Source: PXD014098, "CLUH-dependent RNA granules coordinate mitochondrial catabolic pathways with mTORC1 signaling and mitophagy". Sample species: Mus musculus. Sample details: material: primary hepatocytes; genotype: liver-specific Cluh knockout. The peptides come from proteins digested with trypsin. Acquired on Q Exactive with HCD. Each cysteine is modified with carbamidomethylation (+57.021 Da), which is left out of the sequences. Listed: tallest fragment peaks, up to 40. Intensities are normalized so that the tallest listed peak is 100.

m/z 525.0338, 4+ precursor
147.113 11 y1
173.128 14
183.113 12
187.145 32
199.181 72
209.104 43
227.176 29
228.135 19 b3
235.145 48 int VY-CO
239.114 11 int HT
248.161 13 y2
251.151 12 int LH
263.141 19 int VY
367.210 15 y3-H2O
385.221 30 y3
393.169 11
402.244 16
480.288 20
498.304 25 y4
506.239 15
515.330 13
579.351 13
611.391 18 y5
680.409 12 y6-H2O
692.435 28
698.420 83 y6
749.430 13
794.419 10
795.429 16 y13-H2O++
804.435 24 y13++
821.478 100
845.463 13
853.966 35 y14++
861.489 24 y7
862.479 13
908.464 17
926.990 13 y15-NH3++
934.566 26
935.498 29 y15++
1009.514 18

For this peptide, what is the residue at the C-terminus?
Lysine, K.

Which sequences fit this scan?
- AGVYVLRFDNTYSLLHTK	0.99
Likely co-fragmented peptide: LLELVYGIK (2+, m/z 524.33): 227.176 b2 | 579.351 y5 | 692.435 y6 | 821.478 y7 | 934.566 y8